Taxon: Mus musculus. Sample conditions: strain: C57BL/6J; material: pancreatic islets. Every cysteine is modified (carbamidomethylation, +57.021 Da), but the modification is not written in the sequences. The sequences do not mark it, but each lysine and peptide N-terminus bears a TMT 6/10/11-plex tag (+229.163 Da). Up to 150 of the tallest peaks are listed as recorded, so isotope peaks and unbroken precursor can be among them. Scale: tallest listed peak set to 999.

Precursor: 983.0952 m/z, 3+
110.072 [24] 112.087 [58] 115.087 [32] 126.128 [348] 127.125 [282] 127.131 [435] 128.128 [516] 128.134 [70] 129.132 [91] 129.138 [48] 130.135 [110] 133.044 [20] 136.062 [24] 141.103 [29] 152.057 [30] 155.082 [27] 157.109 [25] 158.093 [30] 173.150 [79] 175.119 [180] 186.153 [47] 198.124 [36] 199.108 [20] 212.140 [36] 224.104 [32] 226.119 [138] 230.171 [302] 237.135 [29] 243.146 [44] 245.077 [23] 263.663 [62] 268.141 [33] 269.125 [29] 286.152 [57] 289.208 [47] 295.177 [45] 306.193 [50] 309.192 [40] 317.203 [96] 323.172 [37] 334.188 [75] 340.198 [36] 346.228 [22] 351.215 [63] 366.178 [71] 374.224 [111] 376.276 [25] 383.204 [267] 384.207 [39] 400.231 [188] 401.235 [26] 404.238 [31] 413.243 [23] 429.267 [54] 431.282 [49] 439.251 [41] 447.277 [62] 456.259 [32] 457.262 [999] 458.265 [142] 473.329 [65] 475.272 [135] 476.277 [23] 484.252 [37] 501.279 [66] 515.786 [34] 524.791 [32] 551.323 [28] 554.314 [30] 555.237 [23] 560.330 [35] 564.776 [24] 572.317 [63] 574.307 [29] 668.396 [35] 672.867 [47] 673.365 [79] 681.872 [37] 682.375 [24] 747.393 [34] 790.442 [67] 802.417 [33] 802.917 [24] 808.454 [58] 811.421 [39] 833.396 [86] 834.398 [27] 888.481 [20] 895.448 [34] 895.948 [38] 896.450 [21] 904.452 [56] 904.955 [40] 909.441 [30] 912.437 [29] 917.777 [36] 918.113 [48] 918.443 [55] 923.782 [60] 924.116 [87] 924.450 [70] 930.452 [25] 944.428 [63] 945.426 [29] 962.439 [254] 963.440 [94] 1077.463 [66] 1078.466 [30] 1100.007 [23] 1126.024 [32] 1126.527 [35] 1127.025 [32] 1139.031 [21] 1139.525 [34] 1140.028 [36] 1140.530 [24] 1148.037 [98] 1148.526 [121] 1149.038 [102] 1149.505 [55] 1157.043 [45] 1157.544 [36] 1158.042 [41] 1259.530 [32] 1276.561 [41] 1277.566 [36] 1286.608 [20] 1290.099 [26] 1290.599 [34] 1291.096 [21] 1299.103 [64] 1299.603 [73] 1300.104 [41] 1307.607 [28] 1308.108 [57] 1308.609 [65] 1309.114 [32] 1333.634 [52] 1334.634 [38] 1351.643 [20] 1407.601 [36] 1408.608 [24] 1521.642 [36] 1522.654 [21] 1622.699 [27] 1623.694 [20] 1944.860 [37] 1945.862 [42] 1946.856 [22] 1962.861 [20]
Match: SGT(+79.97)PPRPGS(+79.97)VTNMQADECTATPQR (fairly high, 90%) / SGT(+79.97)PPRPGSVT(+79.97)NMQADECTATPQR (very low, 10%)
Same sequence; the site is what is uncertain.
Modified residues: phosphorylation on T3 and phosphorylation on S9
Formula: C110[13C]4H190N35[15N]O47P2S2
Theoretical neutral mass: 2946.2605 Da
Intensity explained: 64%
Source protein: Serine/arginine repetitive matrix protein 2 (Srrm2, Q8BTI8)
Residues: 821-844
Organism: Mus musculus
Stretches of unproven order: P4-V10, Q14-A15, P22-Q23
Peak labels for the leading candidate:
R-NH3 immonium	112.087
reporter	126.128
reporter	127.125
reporter	127.131
reporter	128.128
reporter	128.134
reporter	129.132
reporter	129.138
reporter	130.135
C(cam) immonium	133.044
int(PG)	155.082
y_1-H2O	157.109
y_1-NH3	158.093
y_1	175.119
int(PQ-CO)	198.124
int(TP)	199.108
int(PQ)	226.119
whole tag	230.171
int(DE)	245.077
y_2-NH3	286.152
a_1	289.208
b_1	317.203
a_2	346.228
int(PPR)	351.215
b_2	374.224
y_3-NH3	383.204
y_3-NH3 13C	384.207
y_3	400.231
y_3 13C	401.235
b_6-H3PO4(2+)	404.238
b_3-H3PO4	457.262
b_3-H3PO4 13C	458.265
y_4-NH3	484.252
y_4	501.279
b_4-H3PO4	554.314
b_3	555.237
b_9-H3PO4(2+)	564.776
y_5	572.317
y_6	673.365
y_7	833.396
y_7 13C	834.398
y_8-H2O	944.428
y_8-H2O 13C	945.426
y_8	962.439
y_8 13C	963.440
y_9	1077.463
y_9 13C	1078.466
y_21-H3PO4(2+)	1148.037
y_21-H3PO4(2+) 13C	1148.526
y_21-H3PO4(2+) 13C2	1149.038
y_11-NH3	1259.530
y_11	1276.561
y_11 13C	1277.566
y_12	1407.601
y_12 13C	1408.608
y_13	1521.642
y_13 13C	1522.654
y_14	1622.699
y_14 13C	1623.694
y_18-H3PO4	1944.860
y_18-H3PO4 13C	1945.862
y_18-H3PO4 13C2	1946.856